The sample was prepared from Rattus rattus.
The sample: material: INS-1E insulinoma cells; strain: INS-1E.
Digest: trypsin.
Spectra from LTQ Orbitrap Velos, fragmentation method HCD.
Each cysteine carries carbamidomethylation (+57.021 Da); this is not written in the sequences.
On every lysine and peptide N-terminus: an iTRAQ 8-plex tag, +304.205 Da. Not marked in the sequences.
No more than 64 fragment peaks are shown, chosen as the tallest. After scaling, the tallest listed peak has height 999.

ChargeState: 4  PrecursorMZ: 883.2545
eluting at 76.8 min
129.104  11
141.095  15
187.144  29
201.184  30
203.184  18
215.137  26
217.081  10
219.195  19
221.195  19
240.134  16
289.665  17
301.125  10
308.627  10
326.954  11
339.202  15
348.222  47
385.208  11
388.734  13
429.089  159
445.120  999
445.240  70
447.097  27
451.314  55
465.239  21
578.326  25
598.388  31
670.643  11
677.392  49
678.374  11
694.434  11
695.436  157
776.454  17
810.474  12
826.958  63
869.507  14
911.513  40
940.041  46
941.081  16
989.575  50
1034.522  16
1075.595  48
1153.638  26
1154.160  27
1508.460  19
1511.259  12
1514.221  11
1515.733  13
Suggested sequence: CIVVEEGKEILVGDVGVTITDPFK
How sure: very strong
Modified residues: only the fixed ones
Monoisotopic mass: 3528.9881 Da
Precursor mass error: +0.2 ppm
Matched intensity: 29%
Bond coverage: 14 of 23
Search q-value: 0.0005
Observed mass: 3528.989 Da
Matched peaks:
348.222: y3 2+
385.208: int LVGD
451.314: y1
465.239: b1
578.326: b2
598.388: y2
677.392: b3
695.436: y3
776.454: b4
810.474: y4
826.958: b9 2+
911.513: y5
940.041: b11 2+
989.575: b12 2+
1075.595: b14 2+
1153.638: b16 2+